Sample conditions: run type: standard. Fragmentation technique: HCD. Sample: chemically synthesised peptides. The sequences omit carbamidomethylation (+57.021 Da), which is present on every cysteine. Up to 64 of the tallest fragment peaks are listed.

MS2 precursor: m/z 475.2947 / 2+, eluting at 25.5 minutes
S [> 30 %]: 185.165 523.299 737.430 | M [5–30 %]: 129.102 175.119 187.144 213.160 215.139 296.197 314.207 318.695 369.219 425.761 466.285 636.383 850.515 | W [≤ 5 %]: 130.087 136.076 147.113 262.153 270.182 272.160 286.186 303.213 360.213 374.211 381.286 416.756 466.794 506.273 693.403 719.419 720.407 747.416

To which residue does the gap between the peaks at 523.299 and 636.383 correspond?
A difference of 113.084 is observed; it matches leucine or isoleucine (L/I), residue mass 113.084.

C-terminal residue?
Arginine (R)

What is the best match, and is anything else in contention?
VITLGYKR - 99%

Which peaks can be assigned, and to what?
136.08,imm(Y)
175.12,y1
185.17,a2
187.14,internal IT-CO
213.16,b2
215.14,internal IT
262.15,y4²⁺
272.16,internal TLG
286.19,y2-NH3
296.20,b3-H2O
303.21,y2
314.21,b3
318.70,y5²⁺
360.21,y6-H2O²⁺
369.22,y6²⁺
416.76,y7-H2O²⁺
425.76,y7²⁺
506.27,y4-NH3
523.30,y4
636.38,y5
719.42,y6-H2O
720.41,y6-NH3
737.43,y6
850.52,y7

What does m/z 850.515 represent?
For m/z 850.515, the assignment is y7: the last 7 residues (ITLGYKR), charge 1+.

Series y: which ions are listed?
y1, y2, y4, y5, y6 and y7.

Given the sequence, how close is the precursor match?
The error is -0.8 ppm, given a calculated m/z of 475.2951.

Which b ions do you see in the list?
b2 and b3.